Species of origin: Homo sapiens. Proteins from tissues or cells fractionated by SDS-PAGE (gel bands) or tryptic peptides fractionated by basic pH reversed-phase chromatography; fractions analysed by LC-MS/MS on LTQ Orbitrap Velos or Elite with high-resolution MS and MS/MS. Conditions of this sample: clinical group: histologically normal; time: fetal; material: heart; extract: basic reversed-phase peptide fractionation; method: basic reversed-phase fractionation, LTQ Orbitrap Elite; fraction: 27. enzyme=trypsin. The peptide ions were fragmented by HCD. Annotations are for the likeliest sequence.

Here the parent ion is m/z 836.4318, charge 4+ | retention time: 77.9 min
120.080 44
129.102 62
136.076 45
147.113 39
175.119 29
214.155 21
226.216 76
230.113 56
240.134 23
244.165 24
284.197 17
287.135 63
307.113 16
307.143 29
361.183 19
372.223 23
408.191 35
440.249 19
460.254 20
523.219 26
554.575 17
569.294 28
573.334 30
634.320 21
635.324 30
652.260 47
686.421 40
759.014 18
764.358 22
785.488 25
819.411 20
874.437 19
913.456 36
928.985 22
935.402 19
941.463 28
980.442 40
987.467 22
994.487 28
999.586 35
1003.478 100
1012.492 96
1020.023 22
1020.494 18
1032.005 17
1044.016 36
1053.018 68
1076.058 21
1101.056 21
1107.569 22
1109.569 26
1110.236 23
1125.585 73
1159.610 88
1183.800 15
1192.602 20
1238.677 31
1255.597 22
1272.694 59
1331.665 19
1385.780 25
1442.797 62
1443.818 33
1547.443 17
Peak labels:
- 129.102: y1-18
- 147.113: y1
- 240.134: b2
- 307.143: y2
- 408.191: y3
- 523.219: y4
- 569.294: b5
- 652.260: y5
- 874.437: y15(2+)
- 941.463: b9
- 980.442: y8
- 994.487: b10-18
- 1003.478: y18(2+)
- 1012.492: b10
- 1044.016: y19-18(2+)
- 1053.018: y19(2+)
- 1076.058: b21(2+)
- 1101.056: y20-17(2+)
- 1107.569: b11-18
- 1109.569: y20(2+)
- 1125.585: b11
- 1192.602: y10
- 1238.677: b12
Putative peptide: [-17.0265]-QKSELSDGIAILVGSNDRVQGVISQLEDTC[+57.0215]K, probability 99%
Molecular formula: C140H236N40O52S
Matched intensity: 42%
Bonds covered: 15 of 30
Protein: Tripartite motif-containing protein 55 (TRIM55, Q9BYV6)
Residues: 168-198
Precursor neutral mass: 3341.698 Da